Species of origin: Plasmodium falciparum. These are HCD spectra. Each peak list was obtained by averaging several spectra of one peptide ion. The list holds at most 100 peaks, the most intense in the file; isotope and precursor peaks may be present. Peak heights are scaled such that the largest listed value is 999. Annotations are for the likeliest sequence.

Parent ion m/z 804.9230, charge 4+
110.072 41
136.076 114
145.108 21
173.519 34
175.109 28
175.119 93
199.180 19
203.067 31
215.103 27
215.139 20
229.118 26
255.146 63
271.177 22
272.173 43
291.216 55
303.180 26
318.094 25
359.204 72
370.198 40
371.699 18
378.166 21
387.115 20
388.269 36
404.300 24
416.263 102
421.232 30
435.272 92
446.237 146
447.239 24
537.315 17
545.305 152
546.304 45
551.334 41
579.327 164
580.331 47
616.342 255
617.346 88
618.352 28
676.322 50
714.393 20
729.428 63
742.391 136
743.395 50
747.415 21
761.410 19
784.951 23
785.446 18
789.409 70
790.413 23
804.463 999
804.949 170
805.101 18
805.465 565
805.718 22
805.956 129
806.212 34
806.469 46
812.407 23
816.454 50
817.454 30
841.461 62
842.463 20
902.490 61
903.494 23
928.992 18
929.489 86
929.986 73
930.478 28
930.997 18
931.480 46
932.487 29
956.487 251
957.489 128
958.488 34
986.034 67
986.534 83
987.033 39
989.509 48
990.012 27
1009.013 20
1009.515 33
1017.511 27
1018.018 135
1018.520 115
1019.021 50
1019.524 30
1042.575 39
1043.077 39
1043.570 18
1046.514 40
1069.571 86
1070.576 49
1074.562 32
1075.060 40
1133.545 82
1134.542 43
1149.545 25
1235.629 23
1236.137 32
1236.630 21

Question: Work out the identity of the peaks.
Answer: 175.119 [y1], 272.173 [y2], 359.204 [y3], 446.237 [y4], 545.305 [y5], 616.342 [y6], 729.428 [y7], 816.454 [y8], 931.480 [y9], 1046.514 [y10], 1133.545 [y11], 989.509 [y17++], 1018.018 [y18++], 1074.562 [y19++], 303.180 [b2], 416.263 [b3], 579.327 [b4], 742.391 [b5], 841.461 [b6], 956.487 [b7], 1069.571 [b8], 784.951 [b12++], 929.489 [b14++], 986.034 [b15++], 1042.575 [b16++], 255.146 [y2-NH3], 1009.013 [y18-H2O++], 1009.515 [y18-NH3++], 1235.629 [b20-H2O++], 388.269 [a3], 551.334 [a4], 714.393 [a5], 203.067 [internal SD], 215.103 [internal VD], 229.118 [internal DL], 318.094 [internal SDD], 378.166 [internal YVD], 136.076 [imm(Y)], 145.108 [tag ion], 447.239 [y4 isotope], 546.304 [y5 isotope], 580.331 [b4 isotope], 617.346 [y6 isotope], 618.352 [y6 2nd isotope], 743.395 [b5 isotope], 785.446 [b12++ isotope], 817.454 [y8 isotope], 842.463 [b6 isotope], 929.986 [b14++ isotope], 930.478 [b14++ 2nd isotope], 932.487 [y9 isotope], 957.489 [b7 isotope], 958.488 [b7 2nd isotope], 986.534 [b15++ isotope], 987.033 [b15++ 2nd isotope], 990.012 [y17++ isotope], 1018.520 [y18++ isotope], 1019.021 [y18++ 2nd isotope], 1019.524 [y18++ 3rd isotope], 1043.077 [b16++ isotope], 1043.570 [b16++ 2nd isotope], 1070.576 [b8 isotope], 1075.060 [y19++ isotope], 1134.542 [y11 isotope], 1236.137 [b20-H2O++ isotope], 1236.630 [b20-H2O++ 2nd isotope]

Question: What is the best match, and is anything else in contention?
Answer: [iTRAQ4plex]-SALYYVDLIGGK[iTRAQ4plex]C[Carbamidomethyl]ELLSDDSLAVSSPR
Estimated probability: 99%